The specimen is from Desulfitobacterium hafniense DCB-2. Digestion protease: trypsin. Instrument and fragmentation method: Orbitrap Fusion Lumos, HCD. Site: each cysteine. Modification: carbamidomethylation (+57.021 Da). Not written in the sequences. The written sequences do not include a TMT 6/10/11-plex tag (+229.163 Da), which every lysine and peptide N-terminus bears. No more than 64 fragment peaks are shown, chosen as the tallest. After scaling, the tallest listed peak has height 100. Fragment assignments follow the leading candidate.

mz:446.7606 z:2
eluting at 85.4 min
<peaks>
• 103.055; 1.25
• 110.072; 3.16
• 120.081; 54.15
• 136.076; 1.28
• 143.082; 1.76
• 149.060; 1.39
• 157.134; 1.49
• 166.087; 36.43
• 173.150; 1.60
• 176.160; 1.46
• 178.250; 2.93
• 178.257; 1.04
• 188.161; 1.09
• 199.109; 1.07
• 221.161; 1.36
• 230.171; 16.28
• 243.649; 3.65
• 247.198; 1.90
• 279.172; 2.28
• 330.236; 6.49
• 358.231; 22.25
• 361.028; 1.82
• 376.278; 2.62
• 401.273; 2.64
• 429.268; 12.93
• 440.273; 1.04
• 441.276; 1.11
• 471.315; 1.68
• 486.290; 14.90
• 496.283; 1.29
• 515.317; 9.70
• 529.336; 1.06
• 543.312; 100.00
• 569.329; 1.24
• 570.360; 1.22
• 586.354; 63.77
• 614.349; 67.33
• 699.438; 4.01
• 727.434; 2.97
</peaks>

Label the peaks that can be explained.
166.09 y1 +F, 279.17 y2 +I, 358.23 b1 +Q, 429.27 b2 +A, 486.29 b3 +G, 543.31 b4 +G, 614.35 b5 +A, 727.43 b6 +I, 330.24 a1, 401.27 a2, 515.32 a4, 586.35 a5, 699.44 a6, 120.08 imm. F, 230.17 intact tag

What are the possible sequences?
QAGGAIF 0.99